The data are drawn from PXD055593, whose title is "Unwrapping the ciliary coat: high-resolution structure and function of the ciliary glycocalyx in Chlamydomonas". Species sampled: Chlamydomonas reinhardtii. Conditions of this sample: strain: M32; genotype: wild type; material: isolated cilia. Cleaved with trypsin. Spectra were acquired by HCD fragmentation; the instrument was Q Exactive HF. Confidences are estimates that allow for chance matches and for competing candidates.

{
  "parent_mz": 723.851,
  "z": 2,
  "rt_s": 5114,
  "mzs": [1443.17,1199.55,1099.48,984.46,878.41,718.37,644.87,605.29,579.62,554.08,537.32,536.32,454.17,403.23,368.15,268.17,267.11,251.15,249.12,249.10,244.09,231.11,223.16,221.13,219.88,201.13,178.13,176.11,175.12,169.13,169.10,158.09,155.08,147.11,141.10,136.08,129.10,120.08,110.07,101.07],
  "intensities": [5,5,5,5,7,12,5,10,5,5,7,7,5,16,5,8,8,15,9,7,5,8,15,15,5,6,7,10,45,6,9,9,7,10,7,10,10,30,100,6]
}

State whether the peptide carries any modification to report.
None to report.

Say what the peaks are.
175.12 [y1], 403.23 [y3], 605.29 [y5], 718.37 [y6], 984.46 [y8], 1099.48 [y9], 249.12 [b2], 158.09 [y1-NH3], 231.11 [b2-H2O], 221.13 [a2], 223.16 [internal-HL-CO], 249.10 [internal-EH-H2O], 251.15 [internal-HL], 267.11 [internal-EH], 110.07 [Imm-H], 120.08 [Imm-F]

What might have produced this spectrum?
1. FTVDEHLSDVER (secure, 99%)